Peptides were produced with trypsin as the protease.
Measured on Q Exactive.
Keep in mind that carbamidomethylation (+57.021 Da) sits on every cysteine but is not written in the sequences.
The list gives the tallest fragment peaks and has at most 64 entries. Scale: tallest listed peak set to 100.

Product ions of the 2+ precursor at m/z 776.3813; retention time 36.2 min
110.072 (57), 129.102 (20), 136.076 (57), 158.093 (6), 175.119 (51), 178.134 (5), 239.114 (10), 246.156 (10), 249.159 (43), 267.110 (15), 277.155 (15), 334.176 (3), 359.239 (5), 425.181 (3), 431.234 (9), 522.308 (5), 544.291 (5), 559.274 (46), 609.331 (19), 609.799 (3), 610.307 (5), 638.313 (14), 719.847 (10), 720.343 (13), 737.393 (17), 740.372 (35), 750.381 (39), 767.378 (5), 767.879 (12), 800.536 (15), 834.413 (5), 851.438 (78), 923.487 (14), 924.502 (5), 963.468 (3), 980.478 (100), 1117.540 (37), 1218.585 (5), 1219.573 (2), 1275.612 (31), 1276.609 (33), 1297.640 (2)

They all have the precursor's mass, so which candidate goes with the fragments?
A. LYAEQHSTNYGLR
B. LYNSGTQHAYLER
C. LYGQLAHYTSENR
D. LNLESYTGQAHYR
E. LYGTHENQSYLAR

Answer: E
How many b and y ions does each candidate match? 5 for A, 5 for B, 8 for C, 3 for D and 17 for E.

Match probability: 99%
Ion assignments:
110.072: imm. H
136.076: imm. Y
158.093: y(1)-NH3
175.119: y(1)
239.114: int. TH
246.156: y(2)
249.159: a(2)
267.110: int. HE
277.155: b(2)
334.176: b(3)
359.239: y(3)
425.181: int. GTHE
522.308: y(4)
559.274: y(9)²⁺
609.331: y(5)
609.799: y(10)²⁺
638.313: y(11)²⁺
719.847: y(12)²⁺
720.343: y(12)²⁺ 13C
737.393: y(6)
767.378: parent-H2O²⁺
767.879: parent-NH3²⁺
834.413: y(7)-NH3
851.438: y(7)
963.468: y(8)-NH3
980.478: y(8)
1117.540: y(9)
1218.585: y(10)
1275.612: y(11)
1276.609: y(11) 13C